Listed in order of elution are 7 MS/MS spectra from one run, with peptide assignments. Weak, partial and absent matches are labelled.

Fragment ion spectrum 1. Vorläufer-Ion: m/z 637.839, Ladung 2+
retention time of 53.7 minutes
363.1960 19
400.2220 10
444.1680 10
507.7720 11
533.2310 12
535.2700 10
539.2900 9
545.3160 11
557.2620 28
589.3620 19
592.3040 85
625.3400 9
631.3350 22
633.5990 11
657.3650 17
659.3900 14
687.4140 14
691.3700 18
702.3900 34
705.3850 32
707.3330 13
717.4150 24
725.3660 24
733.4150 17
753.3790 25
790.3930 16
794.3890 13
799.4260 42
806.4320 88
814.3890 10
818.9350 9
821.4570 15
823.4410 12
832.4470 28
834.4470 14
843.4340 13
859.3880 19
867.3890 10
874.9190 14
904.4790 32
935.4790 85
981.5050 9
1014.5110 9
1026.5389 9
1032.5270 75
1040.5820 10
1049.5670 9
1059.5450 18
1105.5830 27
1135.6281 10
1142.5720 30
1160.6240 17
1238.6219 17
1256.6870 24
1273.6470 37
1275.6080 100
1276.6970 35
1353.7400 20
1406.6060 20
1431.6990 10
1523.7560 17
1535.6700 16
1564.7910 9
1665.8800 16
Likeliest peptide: none found
Measured neutral mass: 1273.663 Da
A peptide near this m/z would explain some peaks: VAGLETISTATGR, 2+, precursor 638.35. Ions: 592.3040 [y6] | 705.3850 [y7] | 806.4320 [y8] | 935.4790 [y9] | 1105.5830 [y11]

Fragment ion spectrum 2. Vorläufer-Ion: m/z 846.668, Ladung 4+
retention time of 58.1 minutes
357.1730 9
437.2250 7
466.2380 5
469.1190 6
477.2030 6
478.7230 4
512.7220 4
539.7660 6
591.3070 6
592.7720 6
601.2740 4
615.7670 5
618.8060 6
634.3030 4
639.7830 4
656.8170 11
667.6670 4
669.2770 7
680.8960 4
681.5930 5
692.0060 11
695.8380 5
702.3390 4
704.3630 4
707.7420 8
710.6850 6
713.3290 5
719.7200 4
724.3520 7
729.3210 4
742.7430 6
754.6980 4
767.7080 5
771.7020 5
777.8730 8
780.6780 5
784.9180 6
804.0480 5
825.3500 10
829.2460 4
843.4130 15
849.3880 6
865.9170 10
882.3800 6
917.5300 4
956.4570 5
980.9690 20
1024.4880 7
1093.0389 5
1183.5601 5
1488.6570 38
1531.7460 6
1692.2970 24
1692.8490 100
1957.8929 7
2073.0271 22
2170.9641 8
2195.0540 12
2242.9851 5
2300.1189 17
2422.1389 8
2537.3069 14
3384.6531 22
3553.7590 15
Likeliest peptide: NTNRDQNLENLIEVNSHVSENKNGSSNTGAK - 60%
Measured neutral mass: 3382.643 Da
Explained peaks: 478.7230 [b8²⁺] | 601.2740 [b5] | 656.8170 [b11²⁺] | 704.3630 [b12-H2O²⁺] | 729.3210 [b6] | 777.8730 [b13²⁺] | 825.3500 [b7-H2O] | 865.9170 [y17²⁺] | 956.4570 [b8] | 1093.0389 [y21²⁺] | 2073.0271 [b18-H2O]

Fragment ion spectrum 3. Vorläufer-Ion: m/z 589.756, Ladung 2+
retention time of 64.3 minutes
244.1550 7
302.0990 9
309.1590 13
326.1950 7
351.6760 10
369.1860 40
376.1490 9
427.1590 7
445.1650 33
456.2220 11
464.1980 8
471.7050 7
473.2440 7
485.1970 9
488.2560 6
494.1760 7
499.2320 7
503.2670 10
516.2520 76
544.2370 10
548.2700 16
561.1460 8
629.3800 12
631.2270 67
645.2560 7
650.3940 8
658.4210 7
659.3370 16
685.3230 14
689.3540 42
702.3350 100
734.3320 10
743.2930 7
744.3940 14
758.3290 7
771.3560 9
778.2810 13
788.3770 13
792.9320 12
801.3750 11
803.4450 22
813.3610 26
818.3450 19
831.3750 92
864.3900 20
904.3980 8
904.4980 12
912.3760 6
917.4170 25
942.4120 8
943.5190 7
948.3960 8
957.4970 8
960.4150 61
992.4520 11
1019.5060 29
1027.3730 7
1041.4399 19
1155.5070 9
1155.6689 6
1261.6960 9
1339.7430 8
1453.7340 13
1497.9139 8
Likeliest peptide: not identified
Measured neutral mass: 1177.497 Da

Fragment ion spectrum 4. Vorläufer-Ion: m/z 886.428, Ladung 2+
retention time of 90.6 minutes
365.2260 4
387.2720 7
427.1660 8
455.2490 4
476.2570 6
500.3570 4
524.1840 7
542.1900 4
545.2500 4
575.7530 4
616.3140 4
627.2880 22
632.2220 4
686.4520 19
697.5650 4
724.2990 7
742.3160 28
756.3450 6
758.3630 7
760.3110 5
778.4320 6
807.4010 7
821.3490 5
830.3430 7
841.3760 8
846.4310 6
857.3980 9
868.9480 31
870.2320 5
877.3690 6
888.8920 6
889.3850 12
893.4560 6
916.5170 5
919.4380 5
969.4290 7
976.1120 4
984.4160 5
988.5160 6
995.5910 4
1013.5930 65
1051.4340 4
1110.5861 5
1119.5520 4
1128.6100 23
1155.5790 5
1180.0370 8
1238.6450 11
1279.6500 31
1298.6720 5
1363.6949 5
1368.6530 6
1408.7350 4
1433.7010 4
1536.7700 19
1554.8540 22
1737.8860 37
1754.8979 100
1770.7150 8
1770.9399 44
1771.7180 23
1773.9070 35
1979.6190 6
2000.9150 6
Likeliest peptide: unassigned
Measured neutral mass: 1770.841 Da

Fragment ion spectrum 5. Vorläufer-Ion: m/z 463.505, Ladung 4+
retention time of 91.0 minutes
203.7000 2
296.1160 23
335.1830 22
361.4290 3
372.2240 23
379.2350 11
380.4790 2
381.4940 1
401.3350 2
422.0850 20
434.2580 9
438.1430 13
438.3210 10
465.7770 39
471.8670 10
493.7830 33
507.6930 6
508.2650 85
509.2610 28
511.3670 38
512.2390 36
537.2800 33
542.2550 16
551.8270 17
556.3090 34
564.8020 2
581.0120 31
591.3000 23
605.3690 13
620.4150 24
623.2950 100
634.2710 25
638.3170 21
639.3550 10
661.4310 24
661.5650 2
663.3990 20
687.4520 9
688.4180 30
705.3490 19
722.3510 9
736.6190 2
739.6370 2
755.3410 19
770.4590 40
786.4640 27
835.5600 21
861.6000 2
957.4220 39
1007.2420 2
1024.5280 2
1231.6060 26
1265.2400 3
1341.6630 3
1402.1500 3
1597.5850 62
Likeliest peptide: RLKPGYLEATVDWFR - 25%
Measured neutral mass: 1849.991 Da
Explained peaks: 508.2650 [y3] | 512.2390 [y8²⁺] | 556.3090 [b10-H2O²⁺] | 623.2950 [y4] | 705.3490 [y5-NH3] | 722.3510 [y5]

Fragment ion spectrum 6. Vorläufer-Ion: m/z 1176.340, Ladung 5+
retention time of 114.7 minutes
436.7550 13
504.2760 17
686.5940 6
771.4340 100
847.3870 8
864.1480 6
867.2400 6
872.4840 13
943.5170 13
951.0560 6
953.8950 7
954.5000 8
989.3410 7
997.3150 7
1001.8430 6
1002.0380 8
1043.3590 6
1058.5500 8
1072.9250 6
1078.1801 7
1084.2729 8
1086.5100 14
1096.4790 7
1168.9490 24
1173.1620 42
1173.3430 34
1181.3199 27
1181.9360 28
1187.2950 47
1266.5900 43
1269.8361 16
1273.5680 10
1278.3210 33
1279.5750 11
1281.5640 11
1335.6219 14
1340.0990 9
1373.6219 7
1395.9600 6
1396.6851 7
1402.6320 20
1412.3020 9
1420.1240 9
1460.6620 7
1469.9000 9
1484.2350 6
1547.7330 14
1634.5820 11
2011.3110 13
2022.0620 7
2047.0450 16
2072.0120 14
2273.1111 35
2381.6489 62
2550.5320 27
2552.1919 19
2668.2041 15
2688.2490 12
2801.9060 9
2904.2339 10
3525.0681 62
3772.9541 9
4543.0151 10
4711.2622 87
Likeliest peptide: no confident match
Measured neutral mass: 5876.664 Da

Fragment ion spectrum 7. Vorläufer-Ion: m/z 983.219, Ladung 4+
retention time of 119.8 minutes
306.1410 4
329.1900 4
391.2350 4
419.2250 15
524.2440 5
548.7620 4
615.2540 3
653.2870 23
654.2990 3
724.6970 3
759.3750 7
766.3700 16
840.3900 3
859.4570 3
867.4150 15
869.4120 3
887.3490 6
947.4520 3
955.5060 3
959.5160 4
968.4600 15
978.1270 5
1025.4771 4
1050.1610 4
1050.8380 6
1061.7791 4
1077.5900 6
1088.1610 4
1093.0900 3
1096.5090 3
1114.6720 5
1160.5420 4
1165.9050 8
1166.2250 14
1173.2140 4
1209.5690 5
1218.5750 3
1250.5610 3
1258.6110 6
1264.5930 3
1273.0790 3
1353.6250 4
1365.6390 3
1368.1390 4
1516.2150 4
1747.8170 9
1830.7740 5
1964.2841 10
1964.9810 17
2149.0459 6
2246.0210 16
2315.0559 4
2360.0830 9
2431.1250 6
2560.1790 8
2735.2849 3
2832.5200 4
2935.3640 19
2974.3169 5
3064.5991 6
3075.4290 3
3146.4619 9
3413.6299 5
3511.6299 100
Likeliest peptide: AAYIPGWVVNGEIEANPPRPEIDEDTQTTLEDFSR - 90%
Measured neutral mass: 3928.847 Da
Residues whose order the peaks leave open: A1-Y3, P5-W7, V8-I13, P17-T26, D32-R35
Explained peaks: 306.1410 [b3] | 419.2250 [b4] | 524.2440 [y4] | 548.7620 [y9²⁺] | 653.2870 [y5] | 759.3750 [b7] | 766.3700 [y6] | 867.4150 [y7] | 968.4600 [y8] | 1096.5090 [y9] | 1747.8170 [y31-NH3²⁺] | 2246.0210 [y19] | 2360.0830 [y20] | 2431.1250 [y21] | 2560.1790 [y22] | 3146.4619 [b29-H2O] | 3511.6299 [y31]

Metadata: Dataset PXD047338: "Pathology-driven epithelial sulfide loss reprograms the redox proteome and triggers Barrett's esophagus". The specimen is from Homo sapiens. Sample conditions: material: esophageal biopsy. Protease used: trypsin. MS instrument: timsTOF Pro 2.